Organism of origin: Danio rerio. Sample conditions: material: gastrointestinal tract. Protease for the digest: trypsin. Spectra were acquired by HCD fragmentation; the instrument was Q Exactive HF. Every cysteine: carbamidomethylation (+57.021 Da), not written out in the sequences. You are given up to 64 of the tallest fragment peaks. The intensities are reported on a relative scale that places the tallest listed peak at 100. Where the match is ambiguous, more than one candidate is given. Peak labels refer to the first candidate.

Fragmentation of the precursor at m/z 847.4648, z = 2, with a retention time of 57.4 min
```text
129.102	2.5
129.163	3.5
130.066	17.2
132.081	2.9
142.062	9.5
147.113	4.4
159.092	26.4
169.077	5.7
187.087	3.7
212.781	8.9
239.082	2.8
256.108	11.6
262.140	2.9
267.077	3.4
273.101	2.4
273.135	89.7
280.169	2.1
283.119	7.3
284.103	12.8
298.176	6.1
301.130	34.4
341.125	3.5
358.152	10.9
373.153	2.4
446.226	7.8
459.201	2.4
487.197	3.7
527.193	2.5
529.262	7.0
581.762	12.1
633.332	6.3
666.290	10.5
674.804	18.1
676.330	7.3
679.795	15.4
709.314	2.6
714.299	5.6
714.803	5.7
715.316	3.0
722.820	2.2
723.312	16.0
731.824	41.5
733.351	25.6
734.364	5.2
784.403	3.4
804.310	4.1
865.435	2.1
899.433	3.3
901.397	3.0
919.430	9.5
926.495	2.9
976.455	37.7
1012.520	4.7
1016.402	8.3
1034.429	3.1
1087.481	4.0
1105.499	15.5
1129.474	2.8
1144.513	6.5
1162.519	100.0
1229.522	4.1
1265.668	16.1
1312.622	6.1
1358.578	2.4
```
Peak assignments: y8 at 784.403; y9 at 899.433; y10 at 1012.520; y13 at 1265.668; y13++ at 633.332; b3-H2O at 298.176
Call: ITTLPGVIDGGNNPGIR - low
Precursor neutral mass: 1692.915 Da